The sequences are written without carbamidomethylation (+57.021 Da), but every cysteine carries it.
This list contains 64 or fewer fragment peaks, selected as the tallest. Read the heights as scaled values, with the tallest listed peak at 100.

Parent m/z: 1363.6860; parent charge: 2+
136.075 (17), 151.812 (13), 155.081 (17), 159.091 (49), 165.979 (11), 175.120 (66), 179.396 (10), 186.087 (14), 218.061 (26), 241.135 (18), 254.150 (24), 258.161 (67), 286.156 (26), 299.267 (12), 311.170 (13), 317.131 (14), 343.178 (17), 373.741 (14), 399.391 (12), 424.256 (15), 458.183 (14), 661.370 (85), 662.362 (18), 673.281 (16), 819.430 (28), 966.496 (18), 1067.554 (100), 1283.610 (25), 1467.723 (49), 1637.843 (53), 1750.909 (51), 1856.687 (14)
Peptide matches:
1. WVGCYGPGVLGIALTDTFGTPEFLR | fairly high, 90%
Molecular formula: C127H188N30O35S
Calculated monoisotopic mass: 2725.3574 Da
Explained intensity: 78%
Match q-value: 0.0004
Order not fixed by the main ion series: W1-V2, C4-V9, G11-I12, A13-L14, T15-D16, G19-T20, P21-L24
Fragment assignments:
136.075 17 imm. Y
151.812 13 none
155.081 17 internal GP
159.091 49 imm. W
165.979 11 none
175.120 66 y1
179.396 10 none
186.087 14 none
218.061 26 none
241.135 18 none
254.150 24 internal PGV
258.161 67 a2
286.156 26 b2
299.267 12 none
311.170 13 internal GPGV
317.131 14 none
343.178 17 b3
373.741 14 none
399.391 12 none
424.256 15 internal PGVLG
458.183 14 none
661.370 85 y5
662.362 18 none
673.281 16 none
819.430 28 y7
966.496 18 y8
1067.554 100 y9
1283.610 25 y11
1467.723 49 y13
1637.843 53 y15
1750.909 51 y16
1856.687 14 none

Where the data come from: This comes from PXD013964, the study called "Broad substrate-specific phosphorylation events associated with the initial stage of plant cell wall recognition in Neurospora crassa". Taxonomy: Neurospora crassa. Recorded for this sample: strain: FGSC 2489; genotype: wild type; medium: Vogel's salts, pre-grown on 2% sucrose; treatment: D-galacturonic acid + L-rhamnose; dose: 1 mM each; time: 2 minute. Digestion: trypsin. The instrument was Q Exactive.